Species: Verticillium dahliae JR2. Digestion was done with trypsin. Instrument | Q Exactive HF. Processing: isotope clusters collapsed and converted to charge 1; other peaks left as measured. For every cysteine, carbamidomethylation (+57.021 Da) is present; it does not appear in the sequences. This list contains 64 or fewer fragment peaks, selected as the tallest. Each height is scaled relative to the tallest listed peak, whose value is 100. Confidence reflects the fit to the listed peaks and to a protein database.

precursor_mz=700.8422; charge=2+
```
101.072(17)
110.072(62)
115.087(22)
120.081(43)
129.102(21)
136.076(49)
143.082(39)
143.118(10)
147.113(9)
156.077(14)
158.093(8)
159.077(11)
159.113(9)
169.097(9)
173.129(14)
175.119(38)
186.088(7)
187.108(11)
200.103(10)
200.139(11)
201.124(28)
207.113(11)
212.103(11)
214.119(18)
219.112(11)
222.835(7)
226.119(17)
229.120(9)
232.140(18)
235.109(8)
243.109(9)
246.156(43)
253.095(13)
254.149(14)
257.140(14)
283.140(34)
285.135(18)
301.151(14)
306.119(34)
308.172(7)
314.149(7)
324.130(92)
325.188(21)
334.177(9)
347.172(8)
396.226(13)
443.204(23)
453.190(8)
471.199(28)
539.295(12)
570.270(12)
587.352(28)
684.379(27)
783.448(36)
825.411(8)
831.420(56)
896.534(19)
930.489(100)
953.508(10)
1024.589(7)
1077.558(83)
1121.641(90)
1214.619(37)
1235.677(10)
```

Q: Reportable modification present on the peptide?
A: No, there is none to report.

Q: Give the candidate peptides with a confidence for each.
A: ADHFVEDVLEAR (0.99)

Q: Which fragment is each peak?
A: [(930.489, "y8"), (324.130, "b3"), (1077.558, "y9"), (110.072, "imm H"), (831.420, "y7"), (120.081, "imm F"), (246.156, "y2"), (175.119, "y1"), (1214.619, "y10"), (306.119, "b3-H2O"), (201.124, "internal VE-CO"), (471.199, "b4"), (587.352, "y5"), (443.204, "a4"), (285.135, "internal HF"), (257.140, "internal HF-CO"), (253.095, "internal DH"), (570.270, "b5"), (159.077, "a2"), (229.120, "internal VE"), (453.190, "b4-H2O"), (158.093, "y1-NH3")]

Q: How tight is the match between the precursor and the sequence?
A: By calculation the m/z is 700.8439, which means an error of -2.4 ppm.

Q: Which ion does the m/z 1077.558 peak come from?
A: The peak at m/z 1077.558 is y9: the last 9 residues (FVEDVLEAR), charge 1+.

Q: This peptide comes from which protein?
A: glycine--tRNA ligase (BJF96_g1713, A0A2J8ESR8), residues 108 to 119; number of other genes with the same peptide: 1.

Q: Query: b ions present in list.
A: b3, b4 and b5.